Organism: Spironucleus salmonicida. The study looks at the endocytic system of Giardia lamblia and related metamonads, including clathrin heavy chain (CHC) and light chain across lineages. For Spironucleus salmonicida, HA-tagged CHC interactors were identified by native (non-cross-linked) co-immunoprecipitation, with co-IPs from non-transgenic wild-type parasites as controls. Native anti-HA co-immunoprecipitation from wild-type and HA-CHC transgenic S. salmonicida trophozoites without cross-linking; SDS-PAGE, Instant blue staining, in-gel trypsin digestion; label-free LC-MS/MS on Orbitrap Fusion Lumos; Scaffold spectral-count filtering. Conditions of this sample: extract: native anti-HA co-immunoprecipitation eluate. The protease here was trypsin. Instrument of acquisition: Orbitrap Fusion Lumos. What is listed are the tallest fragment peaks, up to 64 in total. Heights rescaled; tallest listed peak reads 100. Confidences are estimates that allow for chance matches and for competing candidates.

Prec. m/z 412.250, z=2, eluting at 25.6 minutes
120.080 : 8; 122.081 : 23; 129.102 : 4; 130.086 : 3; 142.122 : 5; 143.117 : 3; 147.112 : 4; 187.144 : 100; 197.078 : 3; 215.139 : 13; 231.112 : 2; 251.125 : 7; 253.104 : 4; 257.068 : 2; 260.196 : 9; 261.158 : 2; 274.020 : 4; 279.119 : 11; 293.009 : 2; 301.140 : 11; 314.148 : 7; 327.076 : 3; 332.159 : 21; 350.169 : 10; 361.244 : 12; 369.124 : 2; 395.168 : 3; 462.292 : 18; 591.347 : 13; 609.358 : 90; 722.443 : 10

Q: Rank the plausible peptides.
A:
1. TLFTTLK: 99%

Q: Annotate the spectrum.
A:
- 187.144: a2+
- 609.358: y5+
- 332.159: internal FTT-H2O
- 462.292: y4+
- 215.139: b2+
- 591.347: y5-H2O+
- 361.244: y3+
- 722.443: y6+
- 350.169: internal FTT
- 260.196: y2+
- 120.080: F immonium
- 129.102: y1-H2O+
- 147.112: y1+
- 130.086: y1-NH3+
- 261.158: internal LF

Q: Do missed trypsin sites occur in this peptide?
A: None were missed.

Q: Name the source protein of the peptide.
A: Methionine aminopeptidase (SS50377_12390, V6LT20), residues 268 to 274.